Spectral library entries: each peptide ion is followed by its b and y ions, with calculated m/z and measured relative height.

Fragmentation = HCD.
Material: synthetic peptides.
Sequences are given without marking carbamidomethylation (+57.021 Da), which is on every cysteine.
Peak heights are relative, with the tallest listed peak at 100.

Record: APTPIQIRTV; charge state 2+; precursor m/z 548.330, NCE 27
<pre>
m/z = 118.086 h = 1 id = y1
m/z = 169.097 h = 29 id = b2
m/z = 219.134 h = 1 id = y2
m/z = 270.145 h = 43 id = b3
m/z = 365.235 h = 1 id = y6^2
m/z = 367.198 h = 1 id = b4
m/z = 375.235 h = 7 id = y3
m/z = 413.761 h = 71 id = y7^2
m/z = 439.266 h = 1 id = b8^2
m/z = 464.285 h = 38 id = y8^2
m/z = 480.282 h = 2 id = b5
m/z = 488.319 h = 9 id = y4
m/z = 489.790 h = 2 id = b9^2
m/z = 512.811 h = 33 id = y9^2
m/z = 608.340 h = 2 id = b6
m/z = 616.378 h = 19 id = y5
m/z = 721.424 h = 1 id = b7
m/z = 729.462 h = 8 id = y6
m/z = 826.515 h = 100 id = y7
m/z = 877.525 h = 1 id = b8
m/z = 927.562 h = 29 id = y8
m/z = 1024.615 h = 2 id = y9
</pre>

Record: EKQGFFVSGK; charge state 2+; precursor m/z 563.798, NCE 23
<pre>
m/z = 147.113 h = 5 id = y1
m/z = 204.134 h = 12 id = y2
m/z = 258.145 h = 16 id = b2
m/z = 291.166 h = 30 id = y3
m/z = 369.184 h = 1 id = b6^2
m/z = 386.203 h = 29 id = b3
m/z = 390.235 h = 11 id = y4
m/z = 435.229 h = 5 id = y8^2
m/z = 443.225 h = 1 id = b4
m/z = 499.277 h = 35 id = y9^2
m/z = 537.303 h = 23 id = y5
m/z = 590.293 h = 3 id = b5
m/z = 684.372 h = 10 id = y6
m/z = 737.362 h = 1 id = b6
m/z = 741.393 h = 76 id = y7
m/z = 836.430 h = 6 id = b7
m/z = 869.452 h = 100 id = y8
m/z = 923.462 h = 3 id = b8
m/z = 980.484 h = 3 id = b9
</pre>

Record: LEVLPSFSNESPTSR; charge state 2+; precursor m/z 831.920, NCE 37
<pre>
m/z = 175.119 h = 4 id = y1
m/z = 243.134 h = 100 id = b2
m/z = 262.151 h = 2 id = y2
m/z = 342.202 h = 27 id = b3
m/z = 363.199 h = 1 id = y3
m/z = 460.251 h = 9 id = y4
m/z = 547.283 h = 17 id = y5
m/z = 604.781 h = 5 id = y11^2
m/z = 661.323 h = 1 id = y12^2
m/z = 676.326 h = 4 id = y6
m/z = 790.369 h = 6 id = y7
m/z = 877.401 h = 14 id = y8
m/z = 1024.469 h = 10 id = y9
m/z = 1111.501 h = 15 id = y10
m/z = 1208.554 h = 82 id = y11
m/z = 1321.638 h = 6 id = y12
m/z = 1420.707 h = 3 id = y13
</pre>

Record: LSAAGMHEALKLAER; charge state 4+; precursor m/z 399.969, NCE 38
<pre>
m/z = 175.119 h = 100 id = y1
m/z = 201.123 h = 15 id = b2
m/z = 304.162 h = 12 id = y2
m/z = 308.692 h = 6 id = y5^2
m/z = 375.199 h = 58 id = y3
m/z = 400.219 h = 35 id = b5
m/z = 442.571 h = 2 id = y12^3
m/z = 465.274 h = 3 id = y8^2
m/z = 488.283 h = 93 id = y4
m/z = 533.804 h = 42 id = y9^2
m/z = 599.324 h = 6 id = y10^2
m/z = 616.378 h = 46 id = y5
m/z = 627.835 h = 12 id = y11^2
m/z = 663.353 h = 11 id = y12^2
m/z = 729.462 h = 35 id = y6
m/z = 800.499 h = 73 id = y7
m/z = 929.541 h = 67 id = y8
m/z = 1066.600 h = 14 id = y9
</pre>